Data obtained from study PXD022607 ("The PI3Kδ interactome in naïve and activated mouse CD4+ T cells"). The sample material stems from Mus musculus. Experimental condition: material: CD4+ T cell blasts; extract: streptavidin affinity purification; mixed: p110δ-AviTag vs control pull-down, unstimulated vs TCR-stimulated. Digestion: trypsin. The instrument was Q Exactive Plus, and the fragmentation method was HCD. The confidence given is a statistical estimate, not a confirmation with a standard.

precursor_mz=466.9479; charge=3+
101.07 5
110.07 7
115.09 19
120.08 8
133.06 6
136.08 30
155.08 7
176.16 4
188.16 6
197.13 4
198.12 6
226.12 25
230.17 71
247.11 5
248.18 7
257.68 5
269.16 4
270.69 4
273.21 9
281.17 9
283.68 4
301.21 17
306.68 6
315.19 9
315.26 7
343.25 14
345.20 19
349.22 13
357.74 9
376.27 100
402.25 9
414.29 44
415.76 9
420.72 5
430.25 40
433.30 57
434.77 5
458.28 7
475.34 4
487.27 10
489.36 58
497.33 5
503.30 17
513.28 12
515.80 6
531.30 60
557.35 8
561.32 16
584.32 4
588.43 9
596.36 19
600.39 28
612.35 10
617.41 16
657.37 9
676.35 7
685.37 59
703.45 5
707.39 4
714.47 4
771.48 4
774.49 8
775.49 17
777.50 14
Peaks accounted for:
376.27  y1
230.17  tag ion
531.30  b3
685.37  b5
489.36  y2
430.25  b2
600.39  y3-NH3
226.12  int PQ
503.30  a3
301.21  b1
617.41  y3
349.22  y4-NH3²⁺
513.28  b3-H2O
657.37  a5
357.74  y4²⁺
273.21  a1
402.25  a2
155.08  int PG
198.12  int PQ-CO
434.77  y6²⁺
101.07  imm. Q
771.48  y5
714.47  y4
Candidate: (+229.16)-AETPGPQIK(+229.16), 99%
Molecular formula: C57[13C]8H109N13[15N]2O18 | Mass error: -4.7 ppm | Intensity explained: 57% | Cleavages seen: 8 of 8 | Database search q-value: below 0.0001 | Species: Mus musculus | Residues the ladder does not order: none